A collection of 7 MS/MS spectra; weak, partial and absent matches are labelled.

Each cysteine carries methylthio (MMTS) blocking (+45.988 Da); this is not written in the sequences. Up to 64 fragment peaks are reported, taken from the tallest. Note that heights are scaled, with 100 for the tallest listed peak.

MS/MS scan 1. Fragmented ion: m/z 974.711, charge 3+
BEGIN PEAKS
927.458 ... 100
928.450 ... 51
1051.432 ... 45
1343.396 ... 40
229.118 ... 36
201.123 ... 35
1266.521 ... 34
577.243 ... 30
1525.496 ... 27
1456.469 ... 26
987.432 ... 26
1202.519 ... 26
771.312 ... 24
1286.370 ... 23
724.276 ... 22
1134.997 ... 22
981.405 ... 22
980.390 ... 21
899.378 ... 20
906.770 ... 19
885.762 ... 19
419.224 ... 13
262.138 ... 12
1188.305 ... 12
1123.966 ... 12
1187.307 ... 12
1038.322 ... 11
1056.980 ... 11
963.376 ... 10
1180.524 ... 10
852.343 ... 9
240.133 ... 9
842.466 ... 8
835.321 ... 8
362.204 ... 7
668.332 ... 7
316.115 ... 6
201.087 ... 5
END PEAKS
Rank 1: CDDW(+15.99)FHGDCVGLSLSQAQQM(+15.99)GEEDK - 0.65
Precursor neutral mass: 2921.111 Da
Matched peaks:
m/z 1051.432: y(9)
m/z 1343.396: b(11)
m/z 1266.521: y(11)
m/z 577.243: y(5)
m/z 1525.496: b(13)-H2O
m/z 1456.469: b(12)
m/z 987.432: y(9)-CH4SO
m/z 1202.519: y(11)-CH4SO
m/z 1286.370: b(10)
m/z 724.276: y(6)
m/z 980.390: y(8)
m/z 262.138: y(2)
m/z 1188.305: b(9) isotope
m/z 1187.307: b(9)
m/z 1038.322: b(8)
m/z 963.376: y(8)-NH3
m/z 852.343: y(7)
m/z 835.321: y(7)-NH3
m/z 316.115: internal GEE

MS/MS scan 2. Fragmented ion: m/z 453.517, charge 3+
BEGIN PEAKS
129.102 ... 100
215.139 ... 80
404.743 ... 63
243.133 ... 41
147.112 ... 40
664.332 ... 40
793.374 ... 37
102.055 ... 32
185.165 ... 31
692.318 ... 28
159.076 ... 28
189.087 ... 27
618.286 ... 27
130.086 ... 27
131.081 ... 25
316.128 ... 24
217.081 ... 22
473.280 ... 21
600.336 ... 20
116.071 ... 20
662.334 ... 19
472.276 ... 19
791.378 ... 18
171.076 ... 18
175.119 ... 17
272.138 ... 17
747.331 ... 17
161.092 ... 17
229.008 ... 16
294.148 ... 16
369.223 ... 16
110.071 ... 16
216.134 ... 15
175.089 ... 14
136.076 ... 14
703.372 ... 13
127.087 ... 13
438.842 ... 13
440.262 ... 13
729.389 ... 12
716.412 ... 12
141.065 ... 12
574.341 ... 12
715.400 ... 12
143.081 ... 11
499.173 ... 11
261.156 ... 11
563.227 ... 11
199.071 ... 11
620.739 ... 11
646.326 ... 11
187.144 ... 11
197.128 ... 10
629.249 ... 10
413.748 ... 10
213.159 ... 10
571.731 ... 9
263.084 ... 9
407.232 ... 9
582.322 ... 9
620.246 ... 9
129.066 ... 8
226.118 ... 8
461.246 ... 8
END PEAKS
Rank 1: TDNVEVTDGENK and a calcium ion in place of two protons (+37.947 Da), position not fixed by the fragments - 0.25
Precursor neutral mass: 1357.529 Da
Matched peaks:
m/z 129.102: y(1)-H2O
m/z 147.112: y(1)
m/z 102.055: immonium E
m/z 189.087: a(2)
m/z 130.086: y(1)-NH3
m/z 131.081: y(2)^2+
m/z 217.081: b(2)
m/z 261.156: y(2)
m/z 563.227: y(10)-NH3^2+
m/z 199.071: b(2)-H2O
m/z 620.739: y(11)-NH3^2+
m/z 629.249: y(11)^2+
m/z 571.731: y(10)^2+
m/z 620.246: y(11)-H2O^2+

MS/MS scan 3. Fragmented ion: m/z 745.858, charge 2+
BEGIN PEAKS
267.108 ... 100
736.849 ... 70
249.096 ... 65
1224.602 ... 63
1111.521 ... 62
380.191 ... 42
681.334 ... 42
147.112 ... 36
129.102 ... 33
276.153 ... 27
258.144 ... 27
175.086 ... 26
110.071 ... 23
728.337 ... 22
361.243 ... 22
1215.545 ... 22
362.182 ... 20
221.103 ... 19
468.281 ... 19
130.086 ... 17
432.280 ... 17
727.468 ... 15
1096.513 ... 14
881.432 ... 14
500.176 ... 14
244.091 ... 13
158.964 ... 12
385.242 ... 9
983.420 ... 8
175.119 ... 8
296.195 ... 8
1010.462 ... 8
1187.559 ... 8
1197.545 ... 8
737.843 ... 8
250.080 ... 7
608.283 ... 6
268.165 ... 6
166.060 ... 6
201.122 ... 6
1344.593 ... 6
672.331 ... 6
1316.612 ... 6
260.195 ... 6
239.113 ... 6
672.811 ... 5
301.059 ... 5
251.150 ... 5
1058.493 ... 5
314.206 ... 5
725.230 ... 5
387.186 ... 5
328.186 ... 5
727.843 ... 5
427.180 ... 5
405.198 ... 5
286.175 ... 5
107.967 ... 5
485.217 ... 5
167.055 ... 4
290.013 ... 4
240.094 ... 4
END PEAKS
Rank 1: EHLTEQINVEEK with a sodium ion in place of a proton (+21.982 Da) (unlocalised) - 0.90
Precursor neutral mass: 1489.701 Da
Matched peaks:
m/z 267.108: b(2)
m/z 736.849: precursor-H2O^2+
m/z 249.096: b(2)-H2O
m/z 1224.602: y(10)
m/z 1111.521: y(9)
m/z 380.191: b(3)
m/z 681.334: y(11)^2+
m/z 147.112: y(1)
m/z 129.102: y(1)-H2O
m/z 276.153: y(2)
m/z 258.144: y(2)-H2O
m/z 110.071: immonium H
m/z 1215.545: b(10)
m/z 362.182: b(3)-H2O
m/z 130.086: y(1)-NH3
m/z 881.432: y(7)
m/z 1010.462: y(8)
m/z 1187.559: a(10)
m/z 1197.545: b(10)-H2O
m/z 608.283: b(10)^2+
m/z 1344.593: b(11)
m/z 672.331: y(11)-H2O^2+
m/z 1316.612: a(11)
m/z 239.113: a(2)
m/z 672.811: b(11)^2+
m/z 251.150: internal HL
m/z 427.180: y(3)

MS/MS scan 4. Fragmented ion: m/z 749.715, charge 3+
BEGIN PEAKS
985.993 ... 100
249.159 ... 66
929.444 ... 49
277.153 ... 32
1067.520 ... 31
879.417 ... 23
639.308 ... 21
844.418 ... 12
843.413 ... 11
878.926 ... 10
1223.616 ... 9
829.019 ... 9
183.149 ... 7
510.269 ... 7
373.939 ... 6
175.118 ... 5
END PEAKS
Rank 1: IYLTADNLVLNLQDESFTR with a sodium ion in place of a proton (+21.982 Da) (unlocalised) - 0.40
Precursor neutral mass: 2246.123 Da
Matched peaks:
m/z 985.993: y(17)^2+
m/z 249.159: a(2)
m/z 929.444: y(16)^2+
m/z 277.153: b(2)
m/z 1067.520: y(18)^2+
m/z 639.308: y(5)
m/z 843.413: y(14)^2+
m/z 878.926: y(15)^2+
m/z 510.269: y(4)
m/z 175.118: y(1)

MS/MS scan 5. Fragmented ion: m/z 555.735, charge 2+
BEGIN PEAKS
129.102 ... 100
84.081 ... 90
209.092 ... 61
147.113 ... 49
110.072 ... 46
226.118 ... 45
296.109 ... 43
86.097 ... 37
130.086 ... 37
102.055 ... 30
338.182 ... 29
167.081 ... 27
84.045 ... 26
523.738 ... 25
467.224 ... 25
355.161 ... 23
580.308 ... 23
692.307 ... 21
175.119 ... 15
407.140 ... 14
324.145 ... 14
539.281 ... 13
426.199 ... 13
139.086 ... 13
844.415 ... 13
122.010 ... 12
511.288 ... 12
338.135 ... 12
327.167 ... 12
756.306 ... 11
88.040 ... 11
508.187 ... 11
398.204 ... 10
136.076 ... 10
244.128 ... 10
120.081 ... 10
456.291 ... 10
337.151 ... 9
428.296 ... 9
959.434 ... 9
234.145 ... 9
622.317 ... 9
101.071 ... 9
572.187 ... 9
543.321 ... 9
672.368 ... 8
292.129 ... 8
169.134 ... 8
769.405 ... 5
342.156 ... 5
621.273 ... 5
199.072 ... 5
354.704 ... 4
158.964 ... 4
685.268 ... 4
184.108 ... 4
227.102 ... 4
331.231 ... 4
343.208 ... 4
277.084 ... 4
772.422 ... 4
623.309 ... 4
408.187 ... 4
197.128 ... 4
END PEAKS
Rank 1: KN(-17.03)EALM(+15.99)ECK - 0.75
Precursor neutral mass: 1109.455 Da
Matched peaks:
m/z 129.102: y(1)-H2O
m/z 84.081: immonium K-NH3
m/z 209.092: b(2)-NH3
m/z 147.113: y(1)
m/z 226.118: b(2)
m/z 296.109: y(2)
m/z 86.097: immonium L/I
m/z 130.086: y(1)-NH3
m/z 102.055: immonium E
m/z 84.045: immonium E-H2O
m/z 523.738: precursor-CH4SO^2+
m/z 355.161: b(3)
m/z 692.307: y(6)-CH4SO
m/z 407.140: y(3)-H2O
m/z 539.281: b(5)
m/z 426.199: b(4)
m/z 511.288: a(5)
m/z 338.135: b(3)-NH3
m/z 327.167: a(3)
m/z 756.306: y(6)
m/z 508.187: y(4)-CH4SO
m/z 398.204: a(4)
m/z 337.151: b(3)-H2O
m/z 622.317: b(6)-CH4SO
m/z 572.187: y(4)
m/z 621.273: y(5)-CH4SO
m/z 685.268: y(5)
m/z 408.187: b(7)^2+

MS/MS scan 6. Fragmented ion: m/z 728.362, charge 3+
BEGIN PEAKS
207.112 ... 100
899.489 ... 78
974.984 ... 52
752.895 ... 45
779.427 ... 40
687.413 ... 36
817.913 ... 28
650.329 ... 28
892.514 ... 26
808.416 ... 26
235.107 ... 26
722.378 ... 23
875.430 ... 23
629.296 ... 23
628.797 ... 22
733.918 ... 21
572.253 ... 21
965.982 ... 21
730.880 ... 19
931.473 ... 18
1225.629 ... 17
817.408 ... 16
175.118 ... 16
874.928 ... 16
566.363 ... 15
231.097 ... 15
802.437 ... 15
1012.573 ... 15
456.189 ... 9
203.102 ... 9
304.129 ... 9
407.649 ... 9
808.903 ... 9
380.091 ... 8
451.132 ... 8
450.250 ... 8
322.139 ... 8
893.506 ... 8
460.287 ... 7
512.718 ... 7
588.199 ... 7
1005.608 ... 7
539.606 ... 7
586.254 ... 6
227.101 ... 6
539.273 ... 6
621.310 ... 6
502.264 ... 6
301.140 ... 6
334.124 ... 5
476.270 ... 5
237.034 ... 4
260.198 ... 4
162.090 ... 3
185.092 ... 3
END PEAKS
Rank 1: SFSLDEPPLFIPDNIATIR, carrying a calcium ion in place of two protons (+37.947 Da) at an undetermined site - 0.90
Precursor neutral mass: 2182.064 Da
Matched peaks:
m/z 207.112: a(2)
m/z 899.489: y(8)
m/z 974.984: y(17)^2+
m/z 687.413: y(6)
m/z 817.913: y(14)^2+ isotope
m/z 650.329: y(17)^3+
m/z 808.416: y(14)-H2O^2+
m/z 235.107: b(2)
m/z 875.430: y(15)^2+ isotope
m/z 733.918: y(13)^2+
m/z 965.982: y(17)-H2O^2+
m/z 931.473: y(16)^2+
m/z 817.408: y(14)^2+
m/z 175.118: y(1)
m/z 874.928: y(15)^2+
m/z 802.437: y(7)
m/z 1012.573: y(9)
m/z 304.129: b(3)-H2O
m/z 808.903: y(14)-NH3^2+
m/z 450.250: y(8)^2+
m/z 322.139: b(3)
m/z 460.287: y(4)
m/z 621.310: y(16)^3+

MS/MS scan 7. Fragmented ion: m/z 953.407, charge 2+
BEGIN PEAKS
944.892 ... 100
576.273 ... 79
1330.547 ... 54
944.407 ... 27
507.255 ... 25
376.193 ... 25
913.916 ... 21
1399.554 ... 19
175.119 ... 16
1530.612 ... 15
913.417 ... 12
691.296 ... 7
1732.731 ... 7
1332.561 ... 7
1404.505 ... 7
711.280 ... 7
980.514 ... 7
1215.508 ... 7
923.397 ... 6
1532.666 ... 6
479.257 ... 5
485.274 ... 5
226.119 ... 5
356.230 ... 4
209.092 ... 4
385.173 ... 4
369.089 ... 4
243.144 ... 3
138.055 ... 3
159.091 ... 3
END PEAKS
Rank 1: NKIEPLGYCEDAESNR with a sodium ion in place of a proton (+21.982 Da); the site is not settled - 0.40
Precursor neutral mass: 1904.799 Da
Matched peaks:
m/z 944.892: precursor-NH3^2+
m/z 576.273: y(5)
m/z 1330.547: b(11)
m/z 944.407: precursor-H2O^2+
m/z 507.255: b(4)
m/z 376.193: y(3)
m/z 1399.554: y(12)
m/z 175.119: y(1)
m/z 1530.612: b(13)
m/z 691.296: y(6)
m/z 1215.508: b(10)
m/z 479.257: a(4)
m/z 226.119: b(2)-NH3
m/z 356.230: b(3)
m/z 243.144: b(2)

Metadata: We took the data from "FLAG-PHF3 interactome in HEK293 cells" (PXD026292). Biological source: Homo sapiens. The study identifies PHF3 as a reader of the phosphorylated RNA polymerase II C-terminal domain and a regulator of transcription and mRNA stability. This dataset maps the PHF3 interactome: FLAG-tagged PHF3 was transiently expressed in HEK293T cells and immunoprecipitated with anti-FLAG beads, with empty-vector immunoprecipitations as controls, across several independent experiments. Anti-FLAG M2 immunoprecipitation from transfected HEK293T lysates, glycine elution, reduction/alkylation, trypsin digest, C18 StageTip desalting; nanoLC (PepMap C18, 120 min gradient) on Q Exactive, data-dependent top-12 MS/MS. Sample conditions: strain: HEK293T; material: cells (anti-FLAG immunoprecipitate); time: 48 h after transfection; extract: glycine eluate, trypsin digest. Digestion: trypsin. Fragment spectra were generated by HCD and measured on Q Exactive.